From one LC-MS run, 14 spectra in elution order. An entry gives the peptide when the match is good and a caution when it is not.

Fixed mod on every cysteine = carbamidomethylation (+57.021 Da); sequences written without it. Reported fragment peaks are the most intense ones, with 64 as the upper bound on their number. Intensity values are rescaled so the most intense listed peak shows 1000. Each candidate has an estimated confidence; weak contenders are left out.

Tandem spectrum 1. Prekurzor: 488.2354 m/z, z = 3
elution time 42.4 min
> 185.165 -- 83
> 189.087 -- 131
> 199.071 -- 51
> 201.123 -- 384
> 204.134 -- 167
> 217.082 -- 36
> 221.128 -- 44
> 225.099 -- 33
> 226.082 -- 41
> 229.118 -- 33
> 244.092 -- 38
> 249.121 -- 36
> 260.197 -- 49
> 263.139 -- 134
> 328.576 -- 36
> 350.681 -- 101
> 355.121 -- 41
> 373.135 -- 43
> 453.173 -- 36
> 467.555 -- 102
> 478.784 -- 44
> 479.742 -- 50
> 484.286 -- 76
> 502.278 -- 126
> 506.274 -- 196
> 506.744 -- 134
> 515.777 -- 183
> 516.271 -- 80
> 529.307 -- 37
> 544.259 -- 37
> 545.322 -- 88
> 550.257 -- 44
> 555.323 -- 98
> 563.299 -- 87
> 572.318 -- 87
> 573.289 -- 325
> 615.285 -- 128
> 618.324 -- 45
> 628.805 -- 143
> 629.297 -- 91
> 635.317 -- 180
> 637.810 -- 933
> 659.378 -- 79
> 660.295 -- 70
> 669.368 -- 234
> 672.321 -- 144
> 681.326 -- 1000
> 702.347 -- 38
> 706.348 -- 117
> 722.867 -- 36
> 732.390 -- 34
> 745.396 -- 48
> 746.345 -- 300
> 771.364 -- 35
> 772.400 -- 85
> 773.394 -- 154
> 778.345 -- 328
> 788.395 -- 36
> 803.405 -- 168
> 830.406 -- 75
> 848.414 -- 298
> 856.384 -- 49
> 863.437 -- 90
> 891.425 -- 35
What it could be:
1. TSEDRAPAESRPF (confidence 99%)
Monoisotopic mass: 1461.6848 Da
Annotated peaks: b2 189.09 | int(SE-18) 199.07 | int(SE) 217.08 | y2 263.14 | y4 506.27 | y9^2 515.78 | y10^2 573.29 | y11-18^2 628.81 | y11-17^2 629.30 | y5 635.32 | y11^2 637.81 | b6 660.30 | y12-18^2 672.32 | y12^2 681.33 | y6 706.35 | y7 803.41

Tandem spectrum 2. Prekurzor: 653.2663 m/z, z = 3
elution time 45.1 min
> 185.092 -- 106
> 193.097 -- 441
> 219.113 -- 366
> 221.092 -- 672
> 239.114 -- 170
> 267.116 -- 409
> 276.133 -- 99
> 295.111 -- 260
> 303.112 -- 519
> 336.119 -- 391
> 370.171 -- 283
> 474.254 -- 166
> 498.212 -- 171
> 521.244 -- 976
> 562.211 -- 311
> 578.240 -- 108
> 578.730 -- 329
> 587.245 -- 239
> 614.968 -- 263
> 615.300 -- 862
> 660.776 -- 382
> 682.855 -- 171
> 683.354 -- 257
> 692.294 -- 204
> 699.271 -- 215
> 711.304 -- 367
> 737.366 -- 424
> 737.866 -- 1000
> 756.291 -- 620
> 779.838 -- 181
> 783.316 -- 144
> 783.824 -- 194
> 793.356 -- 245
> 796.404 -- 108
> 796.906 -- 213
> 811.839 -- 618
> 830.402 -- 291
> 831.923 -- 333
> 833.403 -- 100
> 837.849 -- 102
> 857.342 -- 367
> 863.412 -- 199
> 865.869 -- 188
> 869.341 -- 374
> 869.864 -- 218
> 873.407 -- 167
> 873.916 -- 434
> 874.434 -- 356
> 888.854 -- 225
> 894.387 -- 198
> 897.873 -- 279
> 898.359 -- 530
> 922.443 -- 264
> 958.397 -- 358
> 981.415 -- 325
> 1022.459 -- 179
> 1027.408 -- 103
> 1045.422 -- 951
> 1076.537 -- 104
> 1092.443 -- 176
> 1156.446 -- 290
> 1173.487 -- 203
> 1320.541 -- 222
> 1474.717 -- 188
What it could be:
1. YGDGGSTFQSTTGHCVHM(ox) (confidence 99%)
Monoisotopic mass: 1956.7731 Da
Annotated peaks: a2 193.10 | b2 221.09 | y2-64 239.11 | int(FQ) 276.13 | y2 303.11 | b3 336.12 | y4-64 498.21 | y4 562.21 | y10-18^2 578.24 | y10-17^2 578.73 | y10^2 587.25 | y11^2 660.78 | y6-64 692.29 | y5 699.27 | y12^2 711.30 | y6 756.29 | y15-64^2 779.84 | y14^2 783.32 | y14^2 iso1 783.82 | y15^2 811.84 | y7 857.34 | y17-64^2 865.87 | y16^2 869.34 | y17-18^2 888.85 | y8-64 894.39 | y17^2 897.87 | y8 958.40 | y9-64 981.42 | y9-18 1027.41 | y9 1045.42 | y10-17 1156.45 | y10 1173.49 | y11 1320.54

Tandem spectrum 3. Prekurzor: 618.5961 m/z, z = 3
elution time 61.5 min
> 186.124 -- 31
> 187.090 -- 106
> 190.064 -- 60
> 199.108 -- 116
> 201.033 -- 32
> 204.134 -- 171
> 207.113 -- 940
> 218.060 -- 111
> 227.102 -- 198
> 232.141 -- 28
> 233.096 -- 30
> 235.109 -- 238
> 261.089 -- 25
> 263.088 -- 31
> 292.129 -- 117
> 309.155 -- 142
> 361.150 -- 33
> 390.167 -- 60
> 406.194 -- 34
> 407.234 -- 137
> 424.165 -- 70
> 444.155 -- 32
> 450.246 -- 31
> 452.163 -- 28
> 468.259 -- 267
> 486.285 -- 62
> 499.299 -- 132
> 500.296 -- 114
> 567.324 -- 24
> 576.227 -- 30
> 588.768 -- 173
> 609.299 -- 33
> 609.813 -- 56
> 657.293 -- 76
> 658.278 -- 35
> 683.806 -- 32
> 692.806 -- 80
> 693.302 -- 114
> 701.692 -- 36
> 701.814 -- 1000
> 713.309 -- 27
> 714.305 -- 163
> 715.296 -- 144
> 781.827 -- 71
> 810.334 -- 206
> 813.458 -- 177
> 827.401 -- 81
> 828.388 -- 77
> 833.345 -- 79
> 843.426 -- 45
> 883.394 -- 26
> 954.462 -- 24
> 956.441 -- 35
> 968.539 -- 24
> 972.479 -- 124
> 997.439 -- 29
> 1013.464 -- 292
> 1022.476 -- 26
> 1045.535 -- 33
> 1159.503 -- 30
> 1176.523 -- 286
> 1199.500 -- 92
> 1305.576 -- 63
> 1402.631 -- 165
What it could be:
1. SFGCPEYGQLGHN(deam)SDGK (confidence 55%)
2. SFGCPEYGQ(deam)LGHNSDGK (confidence 40%)
Same sequence; the site is what is uncertain.
Annotated peaks under the best match: y2-18 186.12 | int(GC-28) 190.06 | int(PE-28) 199.11 | y2 204.13 | a2 207.11 | int(GC) 218.06 | int(PE) 227.10 | b2 235.11 | b3 292.13 | int(PEY) 390.17 | y4 406.19 | a4 424.17 | int(GCPE) 444.16 | b4 452.16 | y11^2 588.77 | y6 658.28 | y13-18^2 692.81 | y13-17^2 693.30 | y13^2 701.81 | y7 715.30 | y14^2 781.83 | y15^2 810.33 | y8 828.39 | y9 956.44 | y10 1013.46 | y11-17 1159.50 | y11 1176.52 | y12 1305.58 | y13 1402.63

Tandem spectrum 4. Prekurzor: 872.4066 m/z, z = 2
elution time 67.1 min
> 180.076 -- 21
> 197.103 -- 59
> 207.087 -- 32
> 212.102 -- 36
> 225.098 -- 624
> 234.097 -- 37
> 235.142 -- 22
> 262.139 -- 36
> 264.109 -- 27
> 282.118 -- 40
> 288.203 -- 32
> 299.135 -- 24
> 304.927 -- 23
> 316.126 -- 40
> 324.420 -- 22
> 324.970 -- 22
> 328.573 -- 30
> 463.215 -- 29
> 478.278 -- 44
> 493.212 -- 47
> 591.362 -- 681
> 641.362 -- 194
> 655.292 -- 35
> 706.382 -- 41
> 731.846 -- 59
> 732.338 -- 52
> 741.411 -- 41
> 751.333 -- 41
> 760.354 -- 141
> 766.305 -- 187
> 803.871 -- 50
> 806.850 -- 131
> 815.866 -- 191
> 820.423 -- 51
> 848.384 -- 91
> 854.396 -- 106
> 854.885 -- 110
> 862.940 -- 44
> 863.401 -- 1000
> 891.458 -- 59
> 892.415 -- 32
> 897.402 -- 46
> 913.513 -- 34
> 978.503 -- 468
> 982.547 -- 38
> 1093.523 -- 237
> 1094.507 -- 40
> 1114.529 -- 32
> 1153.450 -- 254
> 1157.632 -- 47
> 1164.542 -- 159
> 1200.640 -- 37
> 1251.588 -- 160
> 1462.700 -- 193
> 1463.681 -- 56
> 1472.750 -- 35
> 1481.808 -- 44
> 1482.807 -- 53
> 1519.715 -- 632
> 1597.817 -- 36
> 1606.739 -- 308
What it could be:
1. HSGPNSADSANDGFVRL (confidence 99%)
Monoisotopic mass: 1742.7972 Da
Annotated peaks: a2 197.10 | b2-18 207.09 | int(PN) 212.10 | b2 225.10 | b3-18 264.11 | b3 282.12 | y2 288.20 | int(PNS) 299.14 | b5 493.21 | y5 591.36 | y6 706.38 | y14^2 731.85 | y15^2 760.35 | b8 766.31 | y16^2 803.87 | b16^2 806.85 | y7 820.42 | precursor-18^2 863.40 | y8 891.46 | y9 978.50 | y10 1093.52 | b12 1153.45 | y11 1164.54 | y12 1251.59 | y14 1462.70 | y15 1519.72 | y16 1606.74

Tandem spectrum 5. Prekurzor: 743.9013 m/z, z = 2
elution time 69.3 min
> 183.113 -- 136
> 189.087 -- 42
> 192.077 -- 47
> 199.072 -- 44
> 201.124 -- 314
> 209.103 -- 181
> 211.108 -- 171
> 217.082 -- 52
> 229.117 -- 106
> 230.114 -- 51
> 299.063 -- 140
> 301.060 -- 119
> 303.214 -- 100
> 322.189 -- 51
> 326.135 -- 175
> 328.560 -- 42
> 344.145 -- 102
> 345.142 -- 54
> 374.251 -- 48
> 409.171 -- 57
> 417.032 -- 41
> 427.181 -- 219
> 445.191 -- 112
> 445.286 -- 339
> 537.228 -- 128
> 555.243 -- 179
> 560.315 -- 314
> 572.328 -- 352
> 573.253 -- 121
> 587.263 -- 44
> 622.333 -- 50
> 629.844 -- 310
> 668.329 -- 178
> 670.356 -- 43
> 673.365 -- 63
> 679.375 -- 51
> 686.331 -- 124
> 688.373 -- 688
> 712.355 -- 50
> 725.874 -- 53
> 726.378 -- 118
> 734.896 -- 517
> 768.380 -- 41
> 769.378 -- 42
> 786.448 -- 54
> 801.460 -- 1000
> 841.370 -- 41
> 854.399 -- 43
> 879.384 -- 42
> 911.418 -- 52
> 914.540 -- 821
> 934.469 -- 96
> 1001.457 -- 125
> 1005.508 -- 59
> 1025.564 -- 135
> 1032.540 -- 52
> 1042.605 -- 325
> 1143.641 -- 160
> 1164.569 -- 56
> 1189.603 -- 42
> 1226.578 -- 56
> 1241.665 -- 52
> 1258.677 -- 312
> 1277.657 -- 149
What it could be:
1. EVDTQLLQDAARK (confidence 99%)
Monoisotopic mass: 1485.7787 Da
Annotated peaks: int(DT-28) 189.09 | int(DT-18) 199.07 | a2 201.12 | b2-18 211.11 | int(DT) 217.08 | b2 229.12 | int(TQ) 230.11 | y2 303.21 | b3-18 326.14 | b3 344.15 | int(DTQ) 345.14 | y3 374.25 | b4-18 427.18 | b4 445.19 | y4 445.29 | b5-18 555.24 | y5 560.32 | y10^2 572.33 | b5 573.25 | y11^2 629.84 | b6-18 668.33 | y6-18 670.36 | y12^2 679.38 | b6 686.33 | y6 688.37 | precursor-18^2 734.90 | y7 801.46 | y8 914.54 | y9-17 1025.56 | y9 1042.61 | y10 1143.64 | y11-17 1241.67 | y11 1258.68

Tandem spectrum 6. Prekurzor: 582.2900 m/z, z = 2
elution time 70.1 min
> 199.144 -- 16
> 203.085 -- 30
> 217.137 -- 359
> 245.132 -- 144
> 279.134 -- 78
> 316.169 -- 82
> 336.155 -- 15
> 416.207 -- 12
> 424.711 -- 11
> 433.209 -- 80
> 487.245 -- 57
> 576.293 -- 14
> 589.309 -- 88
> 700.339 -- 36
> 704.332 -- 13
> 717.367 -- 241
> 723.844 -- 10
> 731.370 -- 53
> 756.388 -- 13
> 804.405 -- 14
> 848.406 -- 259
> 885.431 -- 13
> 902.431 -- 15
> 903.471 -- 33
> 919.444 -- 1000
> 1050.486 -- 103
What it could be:
1. LMAMQRPGPY (confidence 99%)
Monoisotopic mass: 1162.5627 Da
Annotated peaks: int(MA) 203.09 | a2 217.14 | b2 245.13 | y2 279.13 | b3 316.17 | y3 336.16 | int(MQR) 416.21 | y7^2 424.71 | y4 433.21 | int(AMQR) 487.25 | y5 589.31 | y6-17 700.34 | y6 717.37 | b6 731.37 | y7 848.41 | y8 919.44 | y9 1050.49

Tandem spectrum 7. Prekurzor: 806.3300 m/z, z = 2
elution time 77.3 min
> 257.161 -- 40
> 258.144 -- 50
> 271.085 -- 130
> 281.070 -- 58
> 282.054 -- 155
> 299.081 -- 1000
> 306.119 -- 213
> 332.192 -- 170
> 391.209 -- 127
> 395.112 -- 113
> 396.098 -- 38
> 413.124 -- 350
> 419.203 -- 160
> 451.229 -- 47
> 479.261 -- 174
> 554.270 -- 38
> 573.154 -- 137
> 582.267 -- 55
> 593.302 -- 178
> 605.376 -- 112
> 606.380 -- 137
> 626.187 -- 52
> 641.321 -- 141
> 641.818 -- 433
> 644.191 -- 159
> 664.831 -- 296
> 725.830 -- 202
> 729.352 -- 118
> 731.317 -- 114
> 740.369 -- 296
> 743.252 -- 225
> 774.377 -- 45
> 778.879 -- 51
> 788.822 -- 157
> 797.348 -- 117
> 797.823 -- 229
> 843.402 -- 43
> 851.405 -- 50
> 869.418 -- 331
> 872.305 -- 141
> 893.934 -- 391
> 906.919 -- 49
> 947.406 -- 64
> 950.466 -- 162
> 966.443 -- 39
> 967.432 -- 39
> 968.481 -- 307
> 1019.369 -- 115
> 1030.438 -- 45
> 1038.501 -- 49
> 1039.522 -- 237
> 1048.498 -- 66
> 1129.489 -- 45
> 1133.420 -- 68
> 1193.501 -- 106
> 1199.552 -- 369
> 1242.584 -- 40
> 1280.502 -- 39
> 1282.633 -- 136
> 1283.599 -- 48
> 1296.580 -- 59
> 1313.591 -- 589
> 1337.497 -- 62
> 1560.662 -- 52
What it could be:
1. CHN(deam)CAVEFNFGQK (confidence 90%)
Monoisotopic mass: 1610.6606 Da
Annotated peaks: y2-18 257.16 | y2-17 258.14 | y3 332.19 | b3-18 395.11 | b3-17 396.10 | b3 413.12 | y4 479.26 | b4 573.15 | y5 593.30 | b5-18 626.19 | b5 644.19 | y6 740.37 | b6 743.25 | precursor-17^2 797.82 | y7-18 851.41 | y7 869.42 | b7 872.31 | y8-18 950.47 | y8 968.48 | b8 1019.37 | y9 1039.52 | b9 1133.42 | y10 1199.55 | y11-18 1296.58 | b11 1337.50

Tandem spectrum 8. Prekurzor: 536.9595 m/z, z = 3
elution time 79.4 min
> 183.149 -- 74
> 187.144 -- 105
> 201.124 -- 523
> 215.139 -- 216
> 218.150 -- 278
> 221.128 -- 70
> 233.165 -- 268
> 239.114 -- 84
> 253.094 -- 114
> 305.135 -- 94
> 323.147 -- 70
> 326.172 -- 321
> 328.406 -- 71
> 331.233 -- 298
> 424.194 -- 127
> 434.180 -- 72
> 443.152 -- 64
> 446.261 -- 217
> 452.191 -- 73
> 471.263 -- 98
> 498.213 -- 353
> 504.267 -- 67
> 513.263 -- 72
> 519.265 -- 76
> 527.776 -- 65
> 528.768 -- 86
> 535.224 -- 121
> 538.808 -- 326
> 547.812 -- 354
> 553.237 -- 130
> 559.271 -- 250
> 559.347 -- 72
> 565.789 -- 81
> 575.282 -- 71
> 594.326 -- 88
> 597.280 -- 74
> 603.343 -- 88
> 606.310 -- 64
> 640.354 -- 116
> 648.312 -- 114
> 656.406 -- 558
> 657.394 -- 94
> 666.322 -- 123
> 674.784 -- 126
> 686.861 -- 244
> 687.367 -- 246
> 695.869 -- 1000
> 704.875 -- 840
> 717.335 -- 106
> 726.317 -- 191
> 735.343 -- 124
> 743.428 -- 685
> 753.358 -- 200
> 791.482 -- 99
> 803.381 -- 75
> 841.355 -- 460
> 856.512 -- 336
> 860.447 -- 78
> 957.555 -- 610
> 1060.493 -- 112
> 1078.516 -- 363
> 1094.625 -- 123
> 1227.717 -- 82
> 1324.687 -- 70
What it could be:
1. SIQ(deam)GQHTISPLDLAK (confidence 98%)
Monoisotopic mass: 1607.8519 Da
Annotated peaks: int(TI-28) 187.14 | b2 201.12 | int(TI) 215.14 | y2 218.15 | int(HT) 239.11 | int(GQH) 323.15 | int(PLD) 326.17 | y3 331.23 | int(GQHT) 424.19 | y4 446.26 | int(Q(deam)GQH) 452.19 | b5-17 498.21 | y10-18^2 538.81 | y10^2 547.81 | y5 559.35 | y12^2 640.35 | y6 656.41 | b13-18^2 687.37 | y13-18^2 695.87 | y13^2 704.88 | b7-18 735.34 | y7 743.43 | b7 753.36 | y8 856.51 | y9 957.56 | y10 1094.63

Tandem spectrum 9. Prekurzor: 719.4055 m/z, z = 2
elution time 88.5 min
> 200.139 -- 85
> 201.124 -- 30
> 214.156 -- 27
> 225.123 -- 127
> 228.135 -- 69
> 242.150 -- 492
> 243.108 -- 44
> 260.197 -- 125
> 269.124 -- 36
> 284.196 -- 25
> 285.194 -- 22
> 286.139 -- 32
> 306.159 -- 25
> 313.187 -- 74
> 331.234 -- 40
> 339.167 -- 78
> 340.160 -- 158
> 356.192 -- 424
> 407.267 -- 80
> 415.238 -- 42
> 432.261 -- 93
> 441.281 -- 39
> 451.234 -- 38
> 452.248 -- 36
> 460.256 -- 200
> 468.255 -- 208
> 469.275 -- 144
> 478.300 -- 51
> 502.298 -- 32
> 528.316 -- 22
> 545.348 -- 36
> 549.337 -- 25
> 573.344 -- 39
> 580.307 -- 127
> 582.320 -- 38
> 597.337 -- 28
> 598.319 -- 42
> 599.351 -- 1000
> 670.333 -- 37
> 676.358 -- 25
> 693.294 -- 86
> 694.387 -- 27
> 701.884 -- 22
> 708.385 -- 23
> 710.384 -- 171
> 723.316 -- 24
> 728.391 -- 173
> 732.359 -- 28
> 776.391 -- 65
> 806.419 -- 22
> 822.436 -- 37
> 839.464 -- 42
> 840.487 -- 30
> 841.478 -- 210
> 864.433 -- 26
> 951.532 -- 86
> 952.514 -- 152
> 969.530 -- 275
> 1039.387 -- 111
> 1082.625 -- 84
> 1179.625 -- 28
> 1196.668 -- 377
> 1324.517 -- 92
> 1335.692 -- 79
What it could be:
1. LQNLQLQ(deam)PGNAKL (confidence 99%)
Monoisotopic mass: 1436.7987 Da
Annotated peaks: int(AK) 200.14 | a2 214.16 | b2-17 225.12 | int(NL) 228.14 | b2 242.15 | int(QN) 243.11 | y2 260.20 | int(PGN) 269.12 | y3 331.23 | b3-17 339.17 | int(PGNA) 340.16 | b3 356.19 | a4 441.28 | b4-17 452.25 | int(PGNAK) 468.26 | b4 469.28 | y5 502.30 | b5-17 580.31 | y6-17 582.32 | b5 597.34 | y6 599.35 | y7 728.39 | b7-17 822.44 | b7 839.46 | y8 841.48 | y9-17 952.51 | y9 969.53 | y10 1082.63 | y11-17 1179.63 | y11 1196.67

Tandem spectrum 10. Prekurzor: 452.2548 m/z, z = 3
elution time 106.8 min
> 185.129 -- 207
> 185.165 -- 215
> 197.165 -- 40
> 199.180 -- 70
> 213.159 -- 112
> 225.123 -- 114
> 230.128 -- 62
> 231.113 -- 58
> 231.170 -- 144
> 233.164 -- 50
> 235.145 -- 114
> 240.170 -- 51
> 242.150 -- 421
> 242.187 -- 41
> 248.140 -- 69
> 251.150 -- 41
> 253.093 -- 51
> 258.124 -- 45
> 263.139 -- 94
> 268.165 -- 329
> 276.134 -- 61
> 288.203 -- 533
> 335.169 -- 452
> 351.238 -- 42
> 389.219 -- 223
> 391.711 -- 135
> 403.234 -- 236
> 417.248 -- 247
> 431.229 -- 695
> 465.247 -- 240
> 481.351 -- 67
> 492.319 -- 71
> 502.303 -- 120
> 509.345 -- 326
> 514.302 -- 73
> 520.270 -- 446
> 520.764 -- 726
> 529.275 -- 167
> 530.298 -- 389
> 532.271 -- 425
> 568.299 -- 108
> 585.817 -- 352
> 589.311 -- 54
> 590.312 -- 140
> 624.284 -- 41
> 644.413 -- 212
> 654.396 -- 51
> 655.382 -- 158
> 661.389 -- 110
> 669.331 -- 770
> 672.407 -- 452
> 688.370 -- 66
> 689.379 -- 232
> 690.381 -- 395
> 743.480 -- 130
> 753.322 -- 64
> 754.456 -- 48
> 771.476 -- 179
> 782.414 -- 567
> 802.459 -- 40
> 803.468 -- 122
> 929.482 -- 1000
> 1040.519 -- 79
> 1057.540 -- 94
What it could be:
1. AIIQFLHDQ(deam)LR (confidence 99%)
Monoisotopic mass: 1353.7405 Da
Annotated peaks: b2 185.13 | int(IQ) 242.15 | int(QF-28) 248.14 | int(LH) 251.15 | int(HD) 253.09 | y4-17^2 258.12 | int(QF) 276.13 | y2 288.20 | y5^2 335.17 | int(IQF) 389.22 | y6^2 391.71 | y3 417.25 | y7^2 465.25 | int(IIQF) 502.30 | y8-18^2 520.27 | y8-17^2 520.76 | y8^2 529.28 | y4 532.27 | y9^2 585.82 | y5 669.33 | y6 782.41 | y7 929.48 | y8-17 1040.52 | y8 1057.54

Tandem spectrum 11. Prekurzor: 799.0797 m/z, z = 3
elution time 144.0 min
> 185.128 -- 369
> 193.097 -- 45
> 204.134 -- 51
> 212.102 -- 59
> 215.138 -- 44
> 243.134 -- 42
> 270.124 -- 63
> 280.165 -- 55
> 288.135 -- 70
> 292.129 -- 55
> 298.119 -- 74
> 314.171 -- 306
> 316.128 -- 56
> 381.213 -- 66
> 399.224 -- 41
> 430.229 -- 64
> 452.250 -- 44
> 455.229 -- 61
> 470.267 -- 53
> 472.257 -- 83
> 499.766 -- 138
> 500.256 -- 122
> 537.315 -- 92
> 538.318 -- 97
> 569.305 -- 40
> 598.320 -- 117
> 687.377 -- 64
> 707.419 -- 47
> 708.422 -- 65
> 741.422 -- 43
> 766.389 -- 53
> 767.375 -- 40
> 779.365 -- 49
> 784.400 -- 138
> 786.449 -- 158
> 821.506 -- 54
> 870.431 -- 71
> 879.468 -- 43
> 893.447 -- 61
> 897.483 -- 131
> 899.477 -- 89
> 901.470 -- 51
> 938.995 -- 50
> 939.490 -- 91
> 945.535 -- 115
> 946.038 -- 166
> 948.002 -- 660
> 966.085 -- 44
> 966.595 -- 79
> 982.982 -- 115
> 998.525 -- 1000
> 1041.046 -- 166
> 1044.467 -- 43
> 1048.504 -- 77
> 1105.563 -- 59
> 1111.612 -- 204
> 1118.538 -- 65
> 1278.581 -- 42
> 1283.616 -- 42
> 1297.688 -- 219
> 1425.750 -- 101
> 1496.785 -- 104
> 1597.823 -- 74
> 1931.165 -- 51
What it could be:
1. ALEWPSLTAQWLPDVTRPEGK as its M+1 isotope (confidence 90%)
Monoisotopic mass: 2393.2379 Da
Annotated peaks: b2 185.13 | y2 204.13 | int(LT) 215.14 | int(LE) 243.13 | int(EW-28) 288.14 | int(EW-18) 298.12 | b3 314.17 | int(EW) 316.13 | int(PSLT) 399.22 | y4 430.23 | y9^2 499.77 | y5-17 569.31 | int(PSLTAQ) 598.32 | y6 687.38 | y7 786.45 | y16^2 899.48 | y8 901.47 | y17-18^2 939.00 | y17-17^2 939.49 | y17^2 948.00 | y9 998.53 | y18^2 1041.05 | y19^2 1105.56 | y10 1111.61 | y11 1297.69 | y12 1425.75 | y13 1496.79 | y14 1597.82

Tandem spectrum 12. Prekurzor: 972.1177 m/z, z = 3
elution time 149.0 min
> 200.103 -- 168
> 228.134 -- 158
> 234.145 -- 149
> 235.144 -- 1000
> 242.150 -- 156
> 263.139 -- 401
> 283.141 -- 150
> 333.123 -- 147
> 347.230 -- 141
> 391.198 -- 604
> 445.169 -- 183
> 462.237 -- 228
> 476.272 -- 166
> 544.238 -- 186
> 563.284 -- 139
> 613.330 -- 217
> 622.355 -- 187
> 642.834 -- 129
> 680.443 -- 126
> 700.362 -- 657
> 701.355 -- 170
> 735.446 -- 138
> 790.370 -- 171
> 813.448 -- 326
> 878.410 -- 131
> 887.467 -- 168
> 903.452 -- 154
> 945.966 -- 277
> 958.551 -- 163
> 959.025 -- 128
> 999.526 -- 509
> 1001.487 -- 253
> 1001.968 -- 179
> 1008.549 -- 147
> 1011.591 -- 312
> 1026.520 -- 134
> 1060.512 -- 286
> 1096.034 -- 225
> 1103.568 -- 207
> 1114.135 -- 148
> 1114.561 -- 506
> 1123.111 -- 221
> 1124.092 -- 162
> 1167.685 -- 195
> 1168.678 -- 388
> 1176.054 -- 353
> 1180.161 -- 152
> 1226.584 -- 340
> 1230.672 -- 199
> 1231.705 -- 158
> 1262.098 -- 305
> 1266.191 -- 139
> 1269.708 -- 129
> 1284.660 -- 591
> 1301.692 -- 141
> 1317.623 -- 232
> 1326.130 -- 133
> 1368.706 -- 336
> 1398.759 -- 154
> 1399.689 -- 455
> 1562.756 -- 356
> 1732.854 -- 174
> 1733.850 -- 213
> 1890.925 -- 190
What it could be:
1. YVQATCATQGTGLYDGLDWLSHELSK as its M+1 isotope (confidence 90%)
Monoisotopic mass: 2912.3651 Da
Annotated peaks: int(QA) 200.10 | int(VQ) 228.13 | y2 234.15 | a2 235.14 | b2 263.14 | int(ATC) 333.12 | y3 347.23 | b3 391.20 | b4 462.24 | y4 476.27 | b5 563.28 | y5 613.33 | y11^2 642.83 | y6 700.36 | y7 813.45 | y17^2 945.97 | y8 999.53 | y18-17^2 1001.49 | y19^2 1060.51 | y20^2 1096.03 | y9 1114.56 | y21^2 1176.05 | y22^2 1226.58 | y23^2 1262.10 | y11 1284.66 | y24-17^2 1317.62 | y24^2 1326.13 | y12 1399.69 | y13 1562.76 | y15 1732.85 | y15 iso1 1733.85 | y17 1890.93

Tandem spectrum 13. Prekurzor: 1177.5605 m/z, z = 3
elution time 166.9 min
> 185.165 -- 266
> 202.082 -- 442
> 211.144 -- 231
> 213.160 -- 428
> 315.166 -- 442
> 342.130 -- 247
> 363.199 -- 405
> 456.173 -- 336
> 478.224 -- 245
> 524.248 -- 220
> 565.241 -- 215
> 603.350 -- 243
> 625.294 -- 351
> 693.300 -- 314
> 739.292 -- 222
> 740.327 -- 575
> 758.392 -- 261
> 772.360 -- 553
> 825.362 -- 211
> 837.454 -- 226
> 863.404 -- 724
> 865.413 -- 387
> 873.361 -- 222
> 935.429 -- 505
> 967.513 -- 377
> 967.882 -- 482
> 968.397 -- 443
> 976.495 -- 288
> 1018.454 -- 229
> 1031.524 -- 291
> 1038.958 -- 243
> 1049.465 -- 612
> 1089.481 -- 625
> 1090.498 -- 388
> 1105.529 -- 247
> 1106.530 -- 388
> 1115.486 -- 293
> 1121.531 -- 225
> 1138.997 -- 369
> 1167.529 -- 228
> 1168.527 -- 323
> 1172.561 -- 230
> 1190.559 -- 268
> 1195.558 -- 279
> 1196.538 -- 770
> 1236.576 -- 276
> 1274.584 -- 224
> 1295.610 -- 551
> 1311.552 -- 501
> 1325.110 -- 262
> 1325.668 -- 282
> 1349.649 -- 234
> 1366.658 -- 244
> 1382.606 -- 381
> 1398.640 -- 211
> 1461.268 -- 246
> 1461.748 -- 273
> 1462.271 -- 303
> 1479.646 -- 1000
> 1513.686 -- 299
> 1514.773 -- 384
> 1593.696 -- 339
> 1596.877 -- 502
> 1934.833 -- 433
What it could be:
1. VLLTDFASFKPTYLPEDNPADFNYFFDTSR (confidence 90%)
Monoisotopic mass: 3529.6718 Da
Annotated peaks: a2 185.17 | b2 213.16 | int(PED) 342.13 | y3 363.20 | int(PEDN) 456.17 | y4 478.22 | y5 625.29 | y12^2 740.33 | y6 772.36 | y7 935.43 | b9-18 976.50 | y8 1049.47 | y9 1196.54 | y10 1311.55 | y11 1382.61 | y12 1479.65 | y13 1593.70 | b14 1596.88 | y16 1934.83

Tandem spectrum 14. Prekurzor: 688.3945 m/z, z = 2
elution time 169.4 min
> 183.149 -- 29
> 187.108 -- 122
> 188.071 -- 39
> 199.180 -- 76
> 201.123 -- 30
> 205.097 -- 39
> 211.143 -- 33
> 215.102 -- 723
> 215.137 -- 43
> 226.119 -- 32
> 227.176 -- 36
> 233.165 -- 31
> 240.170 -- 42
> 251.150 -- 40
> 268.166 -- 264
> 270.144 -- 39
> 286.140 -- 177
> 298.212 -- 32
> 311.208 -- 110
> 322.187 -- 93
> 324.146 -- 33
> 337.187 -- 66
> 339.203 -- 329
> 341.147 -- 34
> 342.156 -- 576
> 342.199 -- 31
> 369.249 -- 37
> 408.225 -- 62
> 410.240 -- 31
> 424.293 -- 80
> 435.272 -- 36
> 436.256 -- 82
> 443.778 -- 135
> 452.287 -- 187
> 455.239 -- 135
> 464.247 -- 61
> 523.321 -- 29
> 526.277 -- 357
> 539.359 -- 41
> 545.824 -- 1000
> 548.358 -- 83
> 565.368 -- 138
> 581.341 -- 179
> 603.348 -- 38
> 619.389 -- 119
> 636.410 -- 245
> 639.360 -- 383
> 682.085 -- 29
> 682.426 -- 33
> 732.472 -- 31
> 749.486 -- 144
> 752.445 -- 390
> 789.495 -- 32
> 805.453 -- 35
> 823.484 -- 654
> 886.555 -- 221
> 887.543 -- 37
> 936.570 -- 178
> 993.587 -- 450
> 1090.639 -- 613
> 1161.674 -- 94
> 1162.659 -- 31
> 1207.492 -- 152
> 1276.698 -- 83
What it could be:
1. VDAPGLALLALHW (confidence 99%)
Monoisotopic mass: 1374.7660 Da
Annotated peaks: a2 187.11 | int(LL-28) 199.18 | y1 205.10 | b2 215.10 | int(APG) 226.12 | int(LL) 227.18 | int(LH) 251.15 | int(PGL) 268.17 | b3 286.14 | int(LAL) 298.21 | int(ALH) 322.19 | y2-18 324.15 | int(APGL) 339.20 | int(DAPG) 341.15 | y2 342.16 | int(ALLA) 369.25 | int(LALH) 435.27 | int(PGLAL) 452.29 | y3 455.24 | y4 526.28 | y10^2 545.82 | int(PGLALL) 565.37 | y11^2 581.34 | y5 639.36 | y6 752.45 | y7 823.48 | y8 936.57 | y9 993.59 | y10 1090.64 | y11 1161.67 | y12 1276.70

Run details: The sample was obtained from Homo sapiens. Sample details: run type: fraction series; material: cell lysate tryptic digest; method: 2D SCX-RP UHPLC-MS/MS, long gradients; fraction: SCX 50 mM salt step. Peptide fragmentation: HCD.